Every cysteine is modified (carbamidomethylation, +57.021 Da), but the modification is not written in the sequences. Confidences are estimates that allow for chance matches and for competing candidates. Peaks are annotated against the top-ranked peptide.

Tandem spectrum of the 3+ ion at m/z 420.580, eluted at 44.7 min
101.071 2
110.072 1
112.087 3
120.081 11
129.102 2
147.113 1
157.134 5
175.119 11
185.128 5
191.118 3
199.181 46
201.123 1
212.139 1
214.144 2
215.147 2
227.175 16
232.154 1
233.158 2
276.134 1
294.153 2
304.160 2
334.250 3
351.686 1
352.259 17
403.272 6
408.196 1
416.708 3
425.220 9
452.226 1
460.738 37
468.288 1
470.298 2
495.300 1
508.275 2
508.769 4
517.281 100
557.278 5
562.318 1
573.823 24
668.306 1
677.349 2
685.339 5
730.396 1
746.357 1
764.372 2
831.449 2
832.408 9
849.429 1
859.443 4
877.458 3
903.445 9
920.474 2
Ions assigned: 101.07 -> imm. Q, 112.09 -> imm. R-NH3, 120.08 -> imm. F, 157.13 -> int IA-CO, 175.12 -> y(1), 185.13 -> int IA, 199.18 -> a(2), 227.18 -> b(2), 276.13 -> int FQ, 304.16 -> y(2), 351.69 -> y(5)²⁺, 416.71 -> y(6)-NH3²⁺, 425.22 -> y(6)²⁺, 452.23 -> y(7)-NH3²⁺, 460.74 -> y(7)²⁺, 508.28 -> y(8)-H2O²⁺, 508.77 -> y(8)-NH3²⁺, 517.28 -> y(8)²⁺, 557.28 -> y(4)-NH3, 573.82 -> y(9)²⁺, 685.34 -> y(5)-NH3, 832.41 -> y(6)-NH3, 849.43 -> y(6), 903.45 -> y(7)-NH3, 920.47 -> y(7)
Interpretation: LLIAFQNRER - 99%
Modifications: none
Matched intensity: 82%
From protein: E3 SUMO-protein ligase CBX4 (CBX4, O00257)
Taxon: Homo sapiens
Observed mass: 1258.718 Da

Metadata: The sample is from Homo sapiens. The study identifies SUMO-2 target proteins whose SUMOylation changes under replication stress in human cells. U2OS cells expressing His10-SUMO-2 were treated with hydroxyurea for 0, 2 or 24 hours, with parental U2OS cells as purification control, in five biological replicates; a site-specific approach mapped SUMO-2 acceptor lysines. The sample: strain: U2OS; treatment: hydroxyurea; time: 2 h; extract: His10-SUMO-2 conjugate purification (denaturing). Protease: trypsin. For these spectra the fragmentation method was HCD.